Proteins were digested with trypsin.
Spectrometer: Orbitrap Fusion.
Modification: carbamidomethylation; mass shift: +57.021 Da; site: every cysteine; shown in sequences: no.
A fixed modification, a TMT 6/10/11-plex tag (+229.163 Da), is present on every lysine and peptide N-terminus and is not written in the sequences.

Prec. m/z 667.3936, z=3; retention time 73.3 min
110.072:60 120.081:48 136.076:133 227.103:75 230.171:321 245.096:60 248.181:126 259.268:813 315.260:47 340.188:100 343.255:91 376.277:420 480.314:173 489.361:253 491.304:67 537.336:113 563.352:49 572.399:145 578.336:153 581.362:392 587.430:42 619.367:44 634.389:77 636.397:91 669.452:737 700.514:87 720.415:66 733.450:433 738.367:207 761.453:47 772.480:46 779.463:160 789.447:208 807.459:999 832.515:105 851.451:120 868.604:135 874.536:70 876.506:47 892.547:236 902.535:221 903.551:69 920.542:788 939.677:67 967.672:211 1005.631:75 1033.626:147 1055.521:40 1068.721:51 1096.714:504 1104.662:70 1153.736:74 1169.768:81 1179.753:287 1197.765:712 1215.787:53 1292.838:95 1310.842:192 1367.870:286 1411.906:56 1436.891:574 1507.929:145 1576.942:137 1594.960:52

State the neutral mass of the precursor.
The m/z less the proton mass (1.00728), all multiplied by 3, is 1999.159 Da.

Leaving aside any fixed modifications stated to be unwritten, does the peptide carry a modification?
Yes. Present: oxidation on M11.

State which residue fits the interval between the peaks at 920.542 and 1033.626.
Peak-to-peak difference 113.084; matches leucine or isoleucine (L/I), residue mass 113.084.

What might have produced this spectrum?
IHTPELIAYPM[+15.9949]LK, probability 99%

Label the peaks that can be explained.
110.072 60 imm H
120.081 48 ?
136.076 133 imm Y
227.103 75 ?
230.171 321 cleaved tag
245.096 60 ?
248.181 126 ?
259.268 813 ?
315.260 47 a1
340.188 100 internal PEL
343.255 91 b1
376.277 420 y1
480.314 173 b2
489.361 253 y2
491.304 67 ?
537.336 113 ?
563.352 49 b3-H2O
572.399 145 y3-CH4SO
578.336 153 ?
581.362 392 b3
587.430 42 ?
619.367 44 y3-NH3
634.389 77 ?
636.397 91 y3
669.452 737 y4-CH4SO
700.514 87 ?
720.415 66 ?
733.450 433 y4
738.367 207 ?
761.453 47 ?
772.480 46 ?
779.463 160 a5
789.447 208 b5-H2O
807.459 999 b5
832.515 105 y5-CH4SO
851.451 120 ?
868.604 135 ?
874.536 70 ?
876.506 47 ?
892.547 236 a6
902.535 221 b6-H2O
903.551 69 y6-CH4SO
920.542 788 b6
939.677 67 ?
967.672 211 ?
1005.631 75 a7
1033.626 147 b7
1055.521 40 ?
1068.721 51 ?
1096.714 504 ?
1104.662 70 b8
1153.736 74 ?
1169.768 81 ?
1179.753 287 ?
1197.765 712 ?
1215.787 53 ?
1292.838 95 ?
1310.842 192 ?
1367.870 286 ?
1411.906 56 ?
1436.891 574 ?
1507.929 145 ?
1576.942 137 ?
1594.960 52 ?